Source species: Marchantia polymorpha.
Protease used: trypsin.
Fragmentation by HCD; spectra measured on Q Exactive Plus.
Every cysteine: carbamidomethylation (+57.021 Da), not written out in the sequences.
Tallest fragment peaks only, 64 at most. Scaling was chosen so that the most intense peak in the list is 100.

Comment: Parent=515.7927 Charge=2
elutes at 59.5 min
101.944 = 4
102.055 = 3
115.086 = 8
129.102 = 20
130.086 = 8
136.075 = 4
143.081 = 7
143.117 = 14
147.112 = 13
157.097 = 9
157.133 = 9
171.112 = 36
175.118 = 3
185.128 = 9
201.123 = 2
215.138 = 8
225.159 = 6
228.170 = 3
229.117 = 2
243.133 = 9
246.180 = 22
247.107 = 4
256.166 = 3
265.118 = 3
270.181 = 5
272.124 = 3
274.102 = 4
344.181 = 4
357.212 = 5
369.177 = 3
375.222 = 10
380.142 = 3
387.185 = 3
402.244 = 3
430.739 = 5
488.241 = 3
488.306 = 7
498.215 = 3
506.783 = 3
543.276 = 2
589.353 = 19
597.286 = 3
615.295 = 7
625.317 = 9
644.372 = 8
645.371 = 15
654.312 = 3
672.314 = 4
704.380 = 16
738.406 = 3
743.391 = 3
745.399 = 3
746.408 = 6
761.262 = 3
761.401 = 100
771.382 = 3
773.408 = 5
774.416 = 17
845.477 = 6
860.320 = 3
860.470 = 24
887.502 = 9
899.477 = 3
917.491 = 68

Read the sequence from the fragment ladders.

Precursor m/z 515.7927, charge 2+, neutral mass 1029.571 Da.

y ions read from the C-terminal end; the starting point is water plus a proton (19.018):
y1 147.112: +128.094 = K
y2 246.180: +99.068 = V
y3 375.222: +129.042 = E
y4 488.306: +113.084 = L/I
y5 589.353: +101.047 = T
y6 704.380: +115.027 = D
y7 761.401: +57.021 = G
y8 860.470: +99.069 = V
y9 917.491: +57.021 = G
Spacing between the final y ion and MH+: 113.09 = L/I

b series, N-terminal end first, starting from the mass of a proton (1.007):
b2 171.112: +170.105 = possibly A + V, or G + L/I (order not shown)
b3 270.181: +99.069 = V
b(n) 543.276: +273.095 = possibly C(+57.02) + L/I, or S + W (order not shown)

matched_peptide = LGVGDTLEVK; calculated_mass = 1029.571 Da. These steps cannot tell L from I.

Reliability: very strong, 99%
Identified fragments: 147.112 (y1) | 246.180 (y2) | 375.222 (y3) | 488.306 (y4) | 589.353 (y5) | 704.380 (y6) | 761.401 (y7) | 860.470 (y8) | 430.739 (y8 2+) | 917.491 (y9) | 171.112 (b2) | 270.181 (b3) | 543.276 (b6) | 129.102 (y1-H2O) | 130.086 (y1-NH3) | 228.170 (y2-H2O) | 357.212 (y3-H2O) | 344.181 (y6-NH3 2+) | 743.391 (y7-H2O) | 899.477 (y9-H2O) | 143.117 (a2) | 506.783 (precursor-H2O 2+) | 157.097 (int GV) | 201.123 (int EV-CO) | 215.138 (int TL) | 229.117 (int EV) | 243.133 (int LE) | 272.124 (int VGD) | 274.102 (int GDT) | 387.185 (int GDTL) | 102.055 (imm. E)